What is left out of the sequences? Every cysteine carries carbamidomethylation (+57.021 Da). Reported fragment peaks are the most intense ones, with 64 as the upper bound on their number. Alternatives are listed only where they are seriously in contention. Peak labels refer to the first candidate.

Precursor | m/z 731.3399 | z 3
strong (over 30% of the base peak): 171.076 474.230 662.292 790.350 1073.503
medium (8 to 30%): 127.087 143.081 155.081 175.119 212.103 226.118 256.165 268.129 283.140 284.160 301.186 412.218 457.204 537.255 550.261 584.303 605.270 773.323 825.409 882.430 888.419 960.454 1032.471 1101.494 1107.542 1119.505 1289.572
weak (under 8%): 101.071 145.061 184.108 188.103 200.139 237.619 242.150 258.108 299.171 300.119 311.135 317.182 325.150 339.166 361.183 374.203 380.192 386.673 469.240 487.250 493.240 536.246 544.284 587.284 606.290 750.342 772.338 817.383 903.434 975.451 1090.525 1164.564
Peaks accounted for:
175.119 y1 +R
361.183 y3 +GE
474.230 y4 +P(+15.99)
237.619 y4^2
605.270 y5 +M
662.292 y6 +G
790.350 y7 +Q
903.434 y8 +L
960.454 y9 +G
1073.503 y10 +P(+15.99)
537.255 y10^2
155.081 b2 +GP
226.118 b3 +A
283.140 b4 +G
380.192 b5 +P
493.240 b6 +P(+15.99)
550.261 b7 +G
817.383 b10 +PP(+15.99)G
888.419 b11 +A
975.451 b12 +S
1032.471 b13 +G
1119.505 b14 +S
1289.572 b16 +P(+15.99)G
457.204 y4-NH3
772.338 y7-H2O
773.323 y7-NH3
386.673 y7-H2O^2
1101.494 b14-H2O
127.087 a2
143.081 internal-P(+15.99)G-CO
145.061 internal-SG
171.076 internal-P(+15.99)G
242.150 internal-LQ
258.108 internal-GSP(+15.99)
268.129 internal-GPP(+15.99)
284.160 internal-P(+15.99)GL
299.171 internal-GLQ
300.119 internal-P(+15.99)GE
325.150 internal-GPP(+15.99)G
339.166 internal-AGPP(+15.99)
412.218 internal-P(+15.99)GLQ
469.240 internal-P(+15.99)GLQG
101.071 Imm-Q
Possible sequences: {"GPAGPP(+15.99)GPP(+15.99)GASGSP(+15.99)GLQGMP(+15.99)GER": 0.70}
Precursor neutral mass: 2190.998 Da

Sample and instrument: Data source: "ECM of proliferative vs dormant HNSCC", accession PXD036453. Organisms in this study: Homo sapiens and Mus musculus. Sample conditions: strain: HEp3; material: tumor xenograft; health: head and neck squamous cell carcinoma; tumor state: dormant; extract: decellularized ECM-enriched insoluble fraction. The sample was digested using trypsin. Tandem mass spectra were obtained on LTQ Orbitrap Velos.